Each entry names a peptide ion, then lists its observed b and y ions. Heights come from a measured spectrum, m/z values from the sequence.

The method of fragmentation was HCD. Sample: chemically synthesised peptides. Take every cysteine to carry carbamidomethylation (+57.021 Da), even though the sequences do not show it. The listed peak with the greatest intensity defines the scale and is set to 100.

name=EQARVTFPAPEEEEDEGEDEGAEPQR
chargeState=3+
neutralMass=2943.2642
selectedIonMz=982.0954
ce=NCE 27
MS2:
175.119 | 9 [y1]
258.108 | 3 [b2]
303.178 | 2 [y2]
400.230 | 100 [y3]
416.719 | 2 [b7++]
465.246 | 2 [b8++]
485.247 | 4 [b4]
500.764 | 3 [b9++]
529.273 | 28 [y4]
549.291 | 2 [b10++]
584.315 | 5 [b5]
600.310 | 9 [y5]
613.812 | 2 [b11++]
657.331 | 32 [y6]
678.333 | 2 [b12++]
685.363 | 18 [b6]
742.854 | 1 [b13++]
786.374 | 18 [y7]
807.376 | 1 [b14++]
832.431 | 63 [b7]
864.889 | 1 [b15++]
901.401 | 30 [y8]
929.411 | 3 [b16++]
957.921 | 2 [b17++]
972.883 | 29 [y17++]
1000.521 | 100 [b9]
1008.401 | 1 [y18++]
1022.443 | 2 [b18++]
1030.444 | 11 [y9]
1056.927 | 10 [y19++]
1087.465 | 43 [y10]
1130.462 | 4 [y20++]
1144.477 | 2 [b20++]
1208.507 | 2 [b22++]
1216.508 | 15 [y11]
1226.616 | 9 [b11]
1273.028 | 1 [b23++]
1331.535 | 19 [y12]
1344.089 | 1 [y24++]
1355.659 | 6 [b12]
1460.577 | 10 [y13]
1484.702 | 5 [b13]
1589.620 | 5 [y14]
1613.744 | 3 [b14]
1718.662 | 3 [y15]
1728.771 | 2 [b15]
1944.758 | 2 [y17]

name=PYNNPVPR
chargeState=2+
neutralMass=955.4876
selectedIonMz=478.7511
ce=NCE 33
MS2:
175.119 | 17 [y1]
234.650 | 2 [y4++]
261.123 | 25 [b2]
272.172 | 25 [y2]
371.240 | 5 [y3]
375.166 | 20 [b3]
468.293 | 85 [y4]
489.209 | 9 [b4]
582.336 | 29 [y5]
586.262 | 2 [b5]
696.379 | 100 [y6]
859.442 | 65 [y7]

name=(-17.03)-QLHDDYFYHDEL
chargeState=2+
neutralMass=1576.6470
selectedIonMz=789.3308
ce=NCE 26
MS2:
261.145 | 2 [y2]
362.182 | 29 [b3]
376.171 | 4 [y3]
477.209 | 19 [b4]
513.230 | 35 [y4]
592.236 | 28 [b5]
601.749 | 22 [b9++]
659.262 | 76 [b10++]
676.294 | 16 [y5]
677.273 | 31 [y10++]
723.784 | 100 [b11++]
755.299 | 27 [b6]
823.362 | 13 [y6]
902.368 | 28 [b7]
986.425 | 9 [y7]
1065.431 | 23 [b8]
1101.452 | 9 [y8]
1202.490 | 5 [b9]
1216.479 | 19 [y9]
1317.517 | 3 [b10]

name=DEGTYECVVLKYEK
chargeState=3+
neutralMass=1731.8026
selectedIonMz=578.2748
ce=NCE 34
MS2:
147.113 | 64 [y1]
245.077 | 100 [b2]
276.155 | 14 [y2]
302.098 | 18 [b3]
340.703 | 2 [y5++]
390.237 | 5 [y6++]
403.146 | 5 [b4]
439.219 | 41 [y3]
439.771 | 2 [y7++]
519.786 | 25 [y8++]
567.314 | 32 [y4]
584.308 | 23 [y9++]
665.839 | 32 [y10++]
680.398 | 34 [y5]
716.363 | 7 [y11++]
744.874 | 32 [y12++]
779.466 | 34 [y6]
878.535 | 16 [y7]
1038.565 | 20 [y8]
1167.608 | 9 [y9]

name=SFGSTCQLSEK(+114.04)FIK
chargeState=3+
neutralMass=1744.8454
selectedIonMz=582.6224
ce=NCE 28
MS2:
147.113 | 21 [y1]
235.108 | 34 [b2]
260.197 | 7 [y2]
292.129 | 7 [b3]
407.265 | 11 [y3]
433.243 | 4 [y6++]
633.829 | 19 [y9++]
649.403 | 11 [y4]
684.353 | 18 [y10++]
727.869 | 12 [y11++]
756.380 | 100 [y12++]
768.298 | 4 [b7]
778.446 | 14 [y5]
829.914 | 5 [y13++]
865.478 | 56 [y6]
978.562 | 27 [y7]
1106.620 | 11 [y8]
1266.651 | 4 [y9]

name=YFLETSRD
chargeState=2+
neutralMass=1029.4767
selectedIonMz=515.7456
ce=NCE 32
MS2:
311.139 | 23 [b2]
377.178 | 3 [y3]
424.223 | 2 [b3]
478.226 | 22 [y4]
607.268 | 41 [y5]
720.352 | 100 [y6]
867.421 | 23 [y7]

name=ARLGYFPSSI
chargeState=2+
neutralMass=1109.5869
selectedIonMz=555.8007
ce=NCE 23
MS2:
132.102 | 12 [y1]
219.134 | 35 [y2]
228.146 | 3 [b2]
306.166 | 2 [y3]
354.695 | 4 [b6++]
403.219 | 71 [y4]
446.737 | 6 [b8++]
490.253 | 6 [b9++]
550.287 | 11 [y5]
561.314 | 16 [b5]
708.383 | 100 [b6]
883.456 | 2 [y8]
892.468 | 35 [b8]
979.500 | 19 [b9]

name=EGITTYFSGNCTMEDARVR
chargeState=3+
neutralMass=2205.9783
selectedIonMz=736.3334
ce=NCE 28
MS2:
175.119 | 3 [y1]
187.071 | 16 [b2]
300.155 | 10 [b3]
401.203 | 5 [b4]
501.326 | 8 [y4]
502.251 | 2 [b5]
569.261 | 3 [y9++]
626.282 | 2 [y10++]
654.793 | 21 [y11++]
698.309 | 49 [y12++]
771.843 | 100 [y13++]
853.375 | 95 [y14++]
903.898 | 72 [y15++]
954.422 | 84 [y16++]
1010.964 | 2 [y17++]
1039.475 | 3 [y18++]

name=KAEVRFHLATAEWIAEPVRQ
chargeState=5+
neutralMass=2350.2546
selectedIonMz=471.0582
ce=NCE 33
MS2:
147.076 | 2 [y1]
250.153 | 38 [y4++]
303.178 | 11 [y2]
329.182 | 2 [b3]
351.538 | 1 [b9+++]
385.221 | 3 [b10+++]
402.246 | 11 [y3]
408.900 | 1 [b11+++]
434.743 | 7 [b7++]
451.914 | 5 [b12+++]
491.285 | 8 [b8++]
499.299 | 100 [y4]
513.940 | 4 [b13+++]
526.804 | 13 [b9++]
577.327 | 13 [b10++]
612.846 | 24 [b11++]
628.341 | 19 [y5]
677.367 | 85 [b12++]
699.378 | 30 [y6]
770.407 | 18 [b13++]
826.949 | 1 [b14++]
868.479 | 2 [b7]
981.563 | 1 [b8]
1052.600 | 1 [b9]

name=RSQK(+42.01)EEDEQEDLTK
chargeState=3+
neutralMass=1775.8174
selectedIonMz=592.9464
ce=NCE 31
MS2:
147.113 | 20 [y1]
244.140 | 14 [b2]
248.160 | 31 [y2]
271.656 | 31 [b4++]
336.177 | 14 [b5++]
361.245 | 21 [y3]
367.190 | 3 [y6++]
372.199 | 51 [b3]
400.698 | 2 [b6++]
458.212 | 7 [b7++]
476.271 | 33 [y4]
522.733 | 4 [b8++]
542.305 | 100 [b4]
605.314 | 51 [y5]
671.347 | 82 [b5]
733.373 | 45 [y6]
800.390 | 39 [b6]
862.415 | 37 [y7]
915.417 | 48 [b7]
977.442 | 51 [y8]
1044.459 | 17 [b8]
1106.485 | 27 [y9]
1172.518 | 2 [b9]
1235.527 | 6 [y10]